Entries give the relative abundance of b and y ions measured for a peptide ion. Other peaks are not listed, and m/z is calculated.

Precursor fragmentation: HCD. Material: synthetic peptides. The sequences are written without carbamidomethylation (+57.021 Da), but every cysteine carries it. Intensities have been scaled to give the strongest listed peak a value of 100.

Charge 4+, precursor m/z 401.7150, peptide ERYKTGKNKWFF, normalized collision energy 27
(166.086, 100) y1
(286.151, 5) b2
(313.155, 8) y2
(339.682, 5) b5^2
(369.209, 3) b9^3
(431.235, 22) b10^3
(432.240, 14) b7^2
(435.237, 3) y6^2
(449.214, 5) b3
(463.748, 5) y7^2
(480.258, 87) b11^3
(489.262, 3) b8^2
(492.270, 4) y11^3
(514.272, 13) y8^2
(553.309, 11) b9^2
(577.309, 18) b4
(578.319, 5) y9^2
(627.329, 7) y4
(646.349, 21) b10^2
(863.473, 2) b7

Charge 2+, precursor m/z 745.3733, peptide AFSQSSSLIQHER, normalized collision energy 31
(175.119, 16) y1
(219.113, 40) b2
(304.162, 16) y2
(306.145, 12) b3
(398.227, 1) y6^2
(434.203, 3) b4
(441.220, 33) y3
(441.743, 2) y7^2
(485.259, 3) y8^2
(521.235, 5) b5
(528.775, 9) y9^2
(569.279, 50) y4
(592.805, 8) y10^2
(608.267, 1) b6
(636.321, 40) y11^2
(682.363, 41) y5
(695.299, 1) b7
(709.855, 10) y12^2
(795.447, 25) y6
(808.384, 1) b8
(882.479, 42) y7
(921.468, 1) b9
(969.511, 61) y8
(1049.526, 1) b10
(1056.543, 100) y9
(1184.602, 17) y10
(1186.585, 2) b11
(1271.634, 37) y11
(1315.628, 1) b12
(1418.702, 1) y12

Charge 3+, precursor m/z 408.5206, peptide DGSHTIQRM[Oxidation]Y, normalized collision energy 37
(173.056, 42) b2
(182.081, 40) y1
(199.077, 14) b4^2
(243.112, 4) y3^2
(249.601, 8) b5^2
(329.117, 11) y2
(397.147, 47) b4
(448.223, 14) b8^2
(482.737, 28) y7^2
(485.218, 52) y3
(498.194, 48) b5
(526.253, 5) y8^2
(554.764, 16) y9^2
(611.278, 8) b6
(613.276, 100) y4
(726.360, 53) y5
(739.337, 4) b7
(827.408, 68) y6
(964.467, 4) y7

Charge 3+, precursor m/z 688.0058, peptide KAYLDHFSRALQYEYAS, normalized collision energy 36
(106.050, 39) y1
(177.087, 34) y2
(200.139, 3) b2
(340.150, 3) y3
(363.203, 7) b3
(364.690, 3) b6^2
(438.224, 2) b7^2
(476.287, 6) b4
(559.791, 6) b9^2
(591.314, 15) b5
(595.309, 7) b10^2
(651.851, 28) b11^2
(715.881, 89) b12^2
(728.373, 7) b6
(797.412, 50) b13^2
(861.934, 100) b14^2
(875.441, 4) b7
(943.465, 15) b15^2
(978.984, 3) b16^2
(1302.695, 3) b11

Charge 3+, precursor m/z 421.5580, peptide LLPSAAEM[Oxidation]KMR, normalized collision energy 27
(175.119, 12) y1
(227.175, 15) b2
(291.149, 4) y4^2
(306.159, 3) y2
(355.670, 1) y5^2
(391.188, 4) y6^2
(426.707, 10) y7^2
(434.254, 3) y3
(470.223, 30) y8^2
(518.749, 100) y9^2
(575.291, 3) y10^2
(581.290, 5) y4
(710.332, 6) y5
(781.370, 6) y6
(852.407, 7) y7
(939.439, 10) y8

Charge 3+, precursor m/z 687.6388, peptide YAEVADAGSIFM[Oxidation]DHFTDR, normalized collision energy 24
(175.119, 3) y1
(235.108, 42) b2
(290.146, 1) y2
(338.164, 1) y5^2
(364.150, 40) b3
(391.194, 3) y3
(463.219, 13) b4
(469.195, 1) y7^2
(534.256, 5) b5
(538.262, 3) y4
(542.729, 4) y8^2
(599.271, 3) y9^2
(642.788, 7) y10^2
(649.283, 2) b6
(671.298, 30) y11^2
(675.321, 5) y5
(706.817, 29) y12^2
(720.320, 2) b7
(764.330, 51) y13^2
(777.341, 1) b8
(790.348, 2) y6
(799.849, 100) y14^2
(849.383, 41) y15^2
(913.904, 42) y16^2
(937.383, 2) y7
(949.423, 13) y17^2
(1084.452, 7) y8
(1197.536, 2) y9
(1284.568, 1) y10
(1341.589, 1) y11
(1412.626, 1) y12

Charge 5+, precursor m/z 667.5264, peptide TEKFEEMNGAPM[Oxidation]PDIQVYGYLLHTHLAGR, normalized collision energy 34
(175.119, 45) y1
(231.098, 24) b2
(232.140, 16) y2
(303.178, 33) y3
(382.677, 8) b6^2
(396.217, 34) y7^2
(416.262, 26) y4
(452.759, 20) y8^2
(505.218, 9) b8^2
(506.261, 19) b4
(509.301, 17) y9^2
(533.729, 21) b9^2
(553.320, 53) y5
(569.248, 13) b10^2
(590.833, 23) y10^2
(619.344, 94) y11^2
(635.304, 18) b5
(651.683, 13) y17^3
(654.368, 79) y6
(691.292, 7) b12^2
(700.875, 100) y12^2
(733.046, 12) y19^3
(750.410, 46) y13^2
(764.346, 31) b6
(791.427, 94) y7
(814.439, 17) y14^2
(870.981, 13) y15^2
(904.511, 50) y8
(977.021, 44) y17^2
(1017.595, 16) y9
(1066.451, 11) b9
(1237.680, 16) y11
(1400.743, 19) y12

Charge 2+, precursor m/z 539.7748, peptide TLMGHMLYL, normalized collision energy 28
(132.102, 100) y1
(215.139, 26) b2
(295.165, 27) y2
(474.228, 9) b8^2
(671.300, 15) b6
(676.349, 8) y5
(784.384, 45) b7
(864.411, 33) y7
(947.448, 24) b8

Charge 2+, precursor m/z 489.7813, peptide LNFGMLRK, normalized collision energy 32
(147.113, 4) y1
(228.134, 66) b2
(274.173, 1) y4^2
(302.684, 3) y5^2
(303.214, 4) y2
(375.203, 4) b3
(376.218, 29) y6^2
(416.298, 12) y3
(432.224, 1) b4
(433.239, 29) y7^2
(547.338, 16) y4
(604.360, 83) y5
(751.428, 100) y6
(832.450, 2) b7
(865.471, 34) y7

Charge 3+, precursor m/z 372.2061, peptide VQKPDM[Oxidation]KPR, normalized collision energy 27
(175.119, 7) y1
(228.134, 22) b2
(272.172, 51) y2
(274.155, 51) y4^2
(380.195, 49) y6^2
(400.267, 14) y3
(444.242, 100) y7^2
(508.271, 20) y8^2
(547.302, 20) y4
(568.309, 16) b5
(662.329, 15) y5
(759.382, 100) y6

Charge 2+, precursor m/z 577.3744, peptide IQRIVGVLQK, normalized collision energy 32
(147.113, 83) y1
(242.150, 17) b2
(275.171, 24) y2
(383.750, 10) b7^2
(388.255, 14) y3
(398.251, 8) b3
(544.345, 8) y5
(610.404, 16) b5
(667.425, 16) b6
(766.493, 75) b7
(879.577, 100) b8
(1007.636, 39) b9

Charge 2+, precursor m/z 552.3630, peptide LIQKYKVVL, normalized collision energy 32
(132.102, 38) y1
(227.175, 100) b2
(231.170, 92) y2
(330.239, 3) y3
(355.234, 50) b3
(375.250, 2) y6^2
(387.747, 6) b6^2
(437.281, 49) b7^2
(439.279, 32) y7^2
(458.334, 29) y4
(483.329, 15) b4
(486.816, 42) b8^2
(495.821, 56) y8^2
(621.397, 45) y5
(646.392, 42) b5
(749.492, 72) y6
(774.487, 31) b6
(873.556, 64) b7
(877.551, 69) y7
(972.624, 13) b8
(990.635, 11) y8

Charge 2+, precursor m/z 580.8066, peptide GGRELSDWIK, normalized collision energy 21
(147.113, 59) y1
(260.197, 18) y2
(446.276, 86) y3
(451.212, 20) b8^2
(507.754, 16) b9^2
(552.296, 11) y9^2
(715.337, 100) b7
(761.419, 4) y6
(890.462, 5) y7
(901.416, 63) b8
(1014.500, 92) b9